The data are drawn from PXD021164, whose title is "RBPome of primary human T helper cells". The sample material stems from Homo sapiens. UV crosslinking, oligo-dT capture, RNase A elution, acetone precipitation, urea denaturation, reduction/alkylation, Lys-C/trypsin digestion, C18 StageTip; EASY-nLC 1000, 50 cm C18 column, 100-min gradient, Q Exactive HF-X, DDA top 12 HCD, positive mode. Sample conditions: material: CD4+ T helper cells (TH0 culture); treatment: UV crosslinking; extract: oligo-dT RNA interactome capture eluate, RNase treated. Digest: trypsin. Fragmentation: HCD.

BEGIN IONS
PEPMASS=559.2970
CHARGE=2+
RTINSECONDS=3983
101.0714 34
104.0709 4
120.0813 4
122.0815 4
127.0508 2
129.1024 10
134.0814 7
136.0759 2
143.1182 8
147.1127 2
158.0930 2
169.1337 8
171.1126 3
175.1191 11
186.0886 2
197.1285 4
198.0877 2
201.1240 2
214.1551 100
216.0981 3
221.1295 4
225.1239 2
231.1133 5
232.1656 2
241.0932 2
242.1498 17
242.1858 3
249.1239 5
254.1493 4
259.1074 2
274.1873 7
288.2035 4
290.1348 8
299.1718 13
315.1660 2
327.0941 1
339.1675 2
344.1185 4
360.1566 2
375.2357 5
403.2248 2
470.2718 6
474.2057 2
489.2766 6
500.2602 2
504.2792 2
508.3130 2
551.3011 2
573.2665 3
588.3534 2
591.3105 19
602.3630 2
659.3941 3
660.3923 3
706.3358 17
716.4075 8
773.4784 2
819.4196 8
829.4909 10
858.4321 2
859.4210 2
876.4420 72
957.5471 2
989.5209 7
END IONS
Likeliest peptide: [Carbamidomethyl]-ALGLDSESIR, probability 75%
Measured neutral mass: 1116.579 Da
Fragment matches: a1 at 101.0714 | LG-CO internal at 143.1182 | y1-NH3 at 158.0930 | LG internal at 171.1126 | y1 at 175.1191 | SI internal at 201.1240 | a2 at 214.1551 | b2 at 242.1498 | y2 at 288.2035 | b3 at 299.1718 | y3 at 375.2357 | y4 at 504.2792 | y5 at 591.3105 | y6 at 706.3358 | y7 at 819.4196 | y8-H2O at 858.4321 | y8-NH3 at 859.4210 | y8 at 876.4420 | y9 at 989.5209